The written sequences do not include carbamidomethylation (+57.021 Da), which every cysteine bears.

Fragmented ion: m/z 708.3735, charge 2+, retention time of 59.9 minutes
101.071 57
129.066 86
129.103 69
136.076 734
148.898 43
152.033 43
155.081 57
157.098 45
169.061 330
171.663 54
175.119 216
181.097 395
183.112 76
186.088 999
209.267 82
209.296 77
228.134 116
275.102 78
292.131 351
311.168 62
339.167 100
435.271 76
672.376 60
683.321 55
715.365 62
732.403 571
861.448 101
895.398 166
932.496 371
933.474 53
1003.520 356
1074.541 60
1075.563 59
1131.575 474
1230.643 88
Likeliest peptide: GQVGAAAEPAEFIR - 99%
Mods: none | Chemical formula: C62H98N18O20 | Theoretical neutral mass: 1414.7205 Da | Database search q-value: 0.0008 | Observed mass: 1414.732 Da
Marked peaks:
101.071 → immonium Q
129.066 → GA internal
129.103 → VG-CO internal
157.098 → VG internal
169.061 → b2-NH3
175.119 → y1
186.088 → b2
228.134 → QV internal
435.271 → y3
732.403 → y6
861.448 → y7
932.496 → y8
1003.520 → y9
1131.575 → y11
1230.643 → y12

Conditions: The sample analysed here came from Felis catus. Protease for the digest: trypsin. Note that the data were acquired on Q Exactive HF with HCD fragmentation.